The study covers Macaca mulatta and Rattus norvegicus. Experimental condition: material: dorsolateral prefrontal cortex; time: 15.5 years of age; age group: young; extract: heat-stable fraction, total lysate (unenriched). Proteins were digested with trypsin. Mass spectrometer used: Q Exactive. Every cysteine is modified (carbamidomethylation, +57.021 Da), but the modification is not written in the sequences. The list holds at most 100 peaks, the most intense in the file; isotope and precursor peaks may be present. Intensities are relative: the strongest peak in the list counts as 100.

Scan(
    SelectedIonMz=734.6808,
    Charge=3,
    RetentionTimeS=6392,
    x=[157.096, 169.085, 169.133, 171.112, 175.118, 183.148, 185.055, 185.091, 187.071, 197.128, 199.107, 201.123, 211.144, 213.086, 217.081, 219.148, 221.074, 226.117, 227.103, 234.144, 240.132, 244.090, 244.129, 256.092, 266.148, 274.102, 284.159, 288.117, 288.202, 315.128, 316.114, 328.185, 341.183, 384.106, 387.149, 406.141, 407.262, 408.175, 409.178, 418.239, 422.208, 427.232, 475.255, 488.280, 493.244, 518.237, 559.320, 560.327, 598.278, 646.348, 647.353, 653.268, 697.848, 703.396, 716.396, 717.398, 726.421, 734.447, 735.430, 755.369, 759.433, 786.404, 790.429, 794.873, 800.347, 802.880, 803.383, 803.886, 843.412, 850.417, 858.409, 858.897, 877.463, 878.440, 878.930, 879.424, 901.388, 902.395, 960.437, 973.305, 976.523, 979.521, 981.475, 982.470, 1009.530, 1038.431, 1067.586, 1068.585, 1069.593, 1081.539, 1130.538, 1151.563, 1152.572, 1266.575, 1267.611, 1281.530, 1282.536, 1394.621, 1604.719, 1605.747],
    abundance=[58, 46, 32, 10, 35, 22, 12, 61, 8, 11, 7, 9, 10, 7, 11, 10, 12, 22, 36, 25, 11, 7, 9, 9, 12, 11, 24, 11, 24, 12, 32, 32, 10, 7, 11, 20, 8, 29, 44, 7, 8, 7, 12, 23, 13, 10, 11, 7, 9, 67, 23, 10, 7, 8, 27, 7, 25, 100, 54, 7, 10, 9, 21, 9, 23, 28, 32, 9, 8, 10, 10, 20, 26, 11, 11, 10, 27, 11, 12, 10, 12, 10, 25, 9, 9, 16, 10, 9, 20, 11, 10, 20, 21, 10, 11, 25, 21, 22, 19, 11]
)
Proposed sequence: SPVGEQPILNEHTFCAGMSK, very high, 99%
Modifications: only the fixed ones
Monoisotopic mass: 2201.0245 Da
Explained intensity: 26%
Bonds covered: 13 of 19
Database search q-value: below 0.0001
Fragment ions: a2 = 157.096 | b2 = 185.091 | y2 = 234.144 | b3-H2O = 266.148 | b3 = 284.159 | internal GEQ = 315.128 | b4 = 341.183 | y4 = 422.208 | y5 = 493.244 | b6 = 598.278 | y6 = 653.268 | y7 = 800.347 | y14++ = 802.880 | y14++ 13C = 803.383 | y14++ 13C2 = 803.886 | y15-NH3++ = 858.409 | y8 = 901.388 | y8 13C = 902.395 | y9 = 1038.431 | y11 = 1281.530 | y11 13C = 1282.536 | y12 = 1394.621